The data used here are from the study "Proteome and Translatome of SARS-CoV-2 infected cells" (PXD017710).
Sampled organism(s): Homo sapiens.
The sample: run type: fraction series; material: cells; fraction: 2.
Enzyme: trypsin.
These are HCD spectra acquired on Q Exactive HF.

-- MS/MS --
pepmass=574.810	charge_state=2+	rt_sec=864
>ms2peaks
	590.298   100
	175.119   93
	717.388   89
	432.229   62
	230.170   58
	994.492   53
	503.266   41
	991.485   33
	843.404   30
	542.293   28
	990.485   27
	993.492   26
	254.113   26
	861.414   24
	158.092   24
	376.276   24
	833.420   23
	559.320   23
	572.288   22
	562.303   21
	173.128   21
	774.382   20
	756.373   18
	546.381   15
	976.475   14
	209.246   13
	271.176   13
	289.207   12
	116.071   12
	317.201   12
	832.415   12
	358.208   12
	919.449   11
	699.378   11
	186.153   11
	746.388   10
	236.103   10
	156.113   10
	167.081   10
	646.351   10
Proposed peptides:
1) (+229.16)-SDASPSSIR [0.99]
Calculated monoisotopic mass: 1147.6036 Da; Intensity explained: 71%; Cleavages seen: 7 of 8; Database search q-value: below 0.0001; From protein: DNA replication licensing factor MCM5 (MCM5, P33992); Stretches of unproven order: P5-S6
Annotated peaks: [(158.092, "y1-NH3"), (175.119, "y1"), (230.170, "tag ion"), (271.176, "y2-NH3"), (289.207, "a1"), (317.201, "b1"), (358.208, "y3-NH3"), (432.229, "b2"), (503.266, "b3"), (542.293, "y5-NH3"), (559.320, "y5"), (562.303, "a4"), (572.288, "b4-H2O"), (590.298, "b4"), (646.351, "y6"), (699.378, "y7-H2O"), (717.388, "y7"), (746.388, "a6"), (756.373, "b6-H2O"), (774.382, "b6"), (832.415, "y8"), (833.420, "a7"), (843.404, "b7-H2O"), (861.414, "b7")]